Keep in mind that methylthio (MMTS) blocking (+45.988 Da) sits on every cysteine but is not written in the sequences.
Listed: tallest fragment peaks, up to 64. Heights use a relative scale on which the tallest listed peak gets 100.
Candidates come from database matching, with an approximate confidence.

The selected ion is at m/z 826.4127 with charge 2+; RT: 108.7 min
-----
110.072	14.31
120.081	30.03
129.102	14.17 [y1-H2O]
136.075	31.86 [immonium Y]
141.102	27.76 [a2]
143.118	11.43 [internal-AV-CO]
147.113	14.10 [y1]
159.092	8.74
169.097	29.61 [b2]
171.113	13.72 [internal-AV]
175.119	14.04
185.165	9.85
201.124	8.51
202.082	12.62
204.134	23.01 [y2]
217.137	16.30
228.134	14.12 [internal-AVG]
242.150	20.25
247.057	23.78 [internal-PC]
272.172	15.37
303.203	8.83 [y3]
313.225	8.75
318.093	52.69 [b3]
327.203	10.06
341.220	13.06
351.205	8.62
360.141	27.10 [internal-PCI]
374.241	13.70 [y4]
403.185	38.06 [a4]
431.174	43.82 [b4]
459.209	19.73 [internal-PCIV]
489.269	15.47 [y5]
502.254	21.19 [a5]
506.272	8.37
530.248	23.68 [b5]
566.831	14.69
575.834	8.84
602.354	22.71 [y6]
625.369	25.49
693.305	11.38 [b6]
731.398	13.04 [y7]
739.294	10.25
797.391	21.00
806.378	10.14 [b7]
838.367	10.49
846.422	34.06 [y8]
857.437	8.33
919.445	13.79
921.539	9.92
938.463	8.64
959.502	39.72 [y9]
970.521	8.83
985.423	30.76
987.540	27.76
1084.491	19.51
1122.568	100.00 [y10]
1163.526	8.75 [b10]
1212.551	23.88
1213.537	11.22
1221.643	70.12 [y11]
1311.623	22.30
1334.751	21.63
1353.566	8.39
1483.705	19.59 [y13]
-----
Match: APCIVYIDEIDAVGK
Match confidence: 99%
Formula: C73H118N16O23S2; Precursor error: +6.7 ppm; Intensity explained: 61%; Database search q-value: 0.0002; Measured neutral mass: 1650.811 Da; Order taken from the database: A1-P2

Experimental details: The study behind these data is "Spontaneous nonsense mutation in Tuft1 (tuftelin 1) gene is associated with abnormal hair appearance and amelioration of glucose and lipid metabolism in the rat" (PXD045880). Taxonomy: Rattus norvegicus. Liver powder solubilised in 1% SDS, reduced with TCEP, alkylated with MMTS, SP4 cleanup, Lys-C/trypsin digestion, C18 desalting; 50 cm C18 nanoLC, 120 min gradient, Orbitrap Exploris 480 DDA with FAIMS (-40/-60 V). The enzyme used for digestion was trypsin. Instrument: Orbitrap Exploris 480 (fragmentation by HCD).